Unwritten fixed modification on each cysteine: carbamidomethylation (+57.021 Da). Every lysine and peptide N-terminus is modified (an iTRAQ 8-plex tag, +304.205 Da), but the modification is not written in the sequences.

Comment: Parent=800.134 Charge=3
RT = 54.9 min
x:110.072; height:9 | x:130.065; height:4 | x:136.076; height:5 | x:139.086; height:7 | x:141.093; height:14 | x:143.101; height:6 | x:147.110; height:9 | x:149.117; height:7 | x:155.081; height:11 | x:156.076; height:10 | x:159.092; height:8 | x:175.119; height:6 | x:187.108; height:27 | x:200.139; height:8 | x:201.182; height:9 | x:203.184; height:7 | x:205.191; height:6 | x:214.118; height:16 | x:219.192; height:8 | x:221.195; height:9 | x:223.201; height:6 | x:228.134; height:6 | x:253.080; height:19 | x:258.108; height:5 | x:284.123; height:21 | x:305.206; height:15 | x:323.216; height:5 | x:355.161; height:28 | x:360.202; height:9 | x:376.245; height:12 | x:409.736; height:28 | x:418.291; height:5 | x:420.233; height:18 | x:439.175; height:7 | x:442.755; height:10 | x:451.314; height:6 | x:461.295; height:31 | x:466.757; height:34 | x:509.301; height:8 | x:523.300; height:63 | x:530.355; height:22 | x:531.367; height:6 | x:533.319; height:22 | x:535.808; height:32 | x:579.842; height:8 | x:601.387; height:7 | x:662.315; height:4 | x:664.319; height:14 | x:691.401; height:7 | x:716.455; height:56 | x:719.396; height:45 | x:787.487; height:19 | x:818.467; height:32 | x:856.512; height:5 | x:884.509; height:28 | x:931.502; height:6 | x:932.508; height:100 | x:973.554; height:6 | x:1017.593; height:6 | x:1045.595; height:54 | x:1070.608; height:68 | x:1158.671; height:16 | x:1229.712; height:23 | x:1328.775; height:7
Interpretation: DLWVNILAVPGEAPKPA (99%)
Modified residues: only the fixed ones; Theoretical neutral mass: 2397.3881 Da; Explained intensity: 62%; Protein match: Putative carboxypeptidase A1-like (C7M84_005109, A0A3R7QEK8); Residues: 260-276; Taxon: Penaeus vannamei; Neutral mass: 2397.380 Da; Termini: one end was not made by the enzyme; Order not shown by the fragments: G11-E12, P14-K15, P16-A17
Peak assignments: {"155.081": "int. PG", "159.092": "imm. W", "187.108": "y_2", "200.139": "int. NI-CO", "214.118": "int. VN", "228.134": "int. NI", "258.108": "int. GEA", "284.123": "int. PGE", "355.161": "int. PGEA", "420.233": "b_1", "530.355": "int. PK", "533.319": "b_2", "535.808": "y_8++", "691.401": "a_3", "716.455": "y_4", "719.396": "b_3", "787.487": "y_5", "818.467": "b_4", "884.509": "int. PGEAPK", "932.508": "b_5", "973.554": "y_7", "1017.593": "a_6", "1045.595": "b_6", "1070.608": "y_8", "1158.671": "b_7", "1229.712": "b_8", "1328.775": "b_9"}

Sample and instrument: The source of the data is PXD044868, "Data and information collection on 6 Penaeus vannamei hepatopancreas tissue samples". Biological source: Penaeus vannamei. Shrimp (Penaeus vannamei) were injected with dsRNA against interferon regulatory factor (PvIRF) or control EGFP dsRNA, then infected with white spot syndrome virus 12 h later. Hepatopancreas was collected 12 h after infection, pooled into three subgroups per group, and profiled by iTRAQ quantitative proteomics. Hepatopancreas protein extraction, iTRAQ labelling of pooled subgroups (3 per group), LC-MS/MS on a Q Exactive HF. The sample: material: hepatopancreas; treatment: white spot syndrome virus infection; time: 12 h post infection. Proteins were digested with trypsin. MS/MS acquired on Q Exactive HF.